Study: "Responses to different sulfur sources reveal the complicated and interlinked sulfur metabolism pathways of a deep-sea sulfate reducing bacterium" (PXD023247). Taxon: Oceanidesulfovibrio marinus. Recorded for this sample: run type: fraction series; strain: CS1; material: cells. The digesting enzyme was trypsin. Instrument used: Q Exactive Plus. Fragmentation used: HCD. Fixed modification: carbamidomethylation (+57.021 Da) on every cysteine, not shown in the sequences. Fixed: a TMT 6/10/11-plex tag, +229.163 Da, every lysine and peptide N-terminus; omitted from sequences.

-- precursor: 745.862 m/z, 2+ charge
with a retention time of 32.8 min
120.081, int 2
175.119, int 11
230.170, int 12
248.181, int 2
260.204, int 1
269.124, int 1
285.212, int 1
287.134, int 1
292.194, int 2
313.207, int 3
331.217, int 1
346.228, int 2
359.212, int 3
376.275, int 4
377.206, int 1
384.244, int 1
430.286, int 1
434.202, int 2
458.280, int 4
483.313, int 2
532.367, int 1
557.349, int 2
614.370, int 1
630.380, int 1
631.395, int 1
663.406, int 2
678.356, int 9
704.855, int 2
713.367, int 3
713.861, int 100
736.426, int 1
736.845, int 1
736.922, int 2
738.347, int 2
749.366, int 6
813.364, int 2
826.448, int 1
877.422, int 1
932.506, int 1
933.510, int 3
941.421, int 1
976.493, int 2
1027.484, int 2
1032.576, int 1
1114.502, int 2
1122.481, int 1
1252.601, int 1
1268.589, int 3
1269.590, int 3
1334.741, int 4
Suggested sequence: M[+15.9949]SSFDQVFER [secure]
Formula: C62[13C]4H100N15[15N]O21S | Theoretical neutral mass: 1489.7074 Da | Explained intensity: 70% | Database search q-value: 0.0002 | Order not fixed by the main ion series: S3-D5, V7-E9
Peak assignments: immonium F (120.081), y1 (175.119), whole tag (230.170), y2-NH3 (287.134), b1 (377.206), y3-NH3 (434.202), y5 (678.356), precursor-CH4SO^2+ (713.861), b5-CH4SO (749.366), b5 (813.364), b6-CH4SO (877.422), b6 (941.421), b7-CH4SO (976.493), y8 (1027.484), b9-CH4SO (1252.601)